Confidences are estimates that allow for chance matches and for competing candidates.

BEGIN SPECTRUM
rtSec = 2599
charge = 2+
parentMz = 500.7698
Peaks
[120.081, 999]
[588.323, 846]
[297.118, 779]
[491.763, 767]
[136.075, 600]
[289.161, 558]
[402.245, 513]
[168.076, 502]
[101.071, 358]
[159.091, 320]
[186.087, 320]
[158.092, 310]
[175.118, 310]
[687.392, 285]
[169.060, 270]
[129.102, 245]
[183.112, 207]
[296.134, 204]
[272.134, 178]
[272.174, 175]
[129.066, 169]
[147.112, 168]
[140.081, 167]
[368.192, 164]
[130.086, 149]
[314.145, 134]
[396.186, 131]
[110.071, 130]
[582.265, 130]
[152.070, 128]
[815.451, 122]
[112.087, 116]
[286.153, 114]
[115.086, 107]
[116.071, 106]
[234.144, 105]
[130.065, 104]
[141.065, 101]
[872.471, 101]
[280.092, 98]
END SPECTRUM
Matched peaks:
y5+	588.323
b3-NH3+	297.118
parent-H2O++	491.763
y3+	289.161
y4+	402.245
b2-H2O+	168.076
a1+	101.071
imm. W	159.091
b2+	186.087
a2+	158.092
y1+	175.118
y6+	687.392
b2-NH3+	169.060
b3-H2O+	296.134
y3-NH3+	272.134
b3+	314.145
b4-NH3+	396.186
b5-NH3+	582.265
y7+	815.451
imm. R-NH3	112.087
a3+	286.153
y8+	872.471
Putative peptide: QGQVWIGGR - 0.99
Mods: none
Error: +0.0 ppm
Explained intensity: 65%
Precursor neutral mass: 999.525 Da
Peptide ends: one end was not made by the enzyme
Order not fixed by the main ion series: none

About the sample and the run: The proteins were cleaved with trypsin. Peptides were fragmented with HCD and the spectra were recorded on Q Exactive.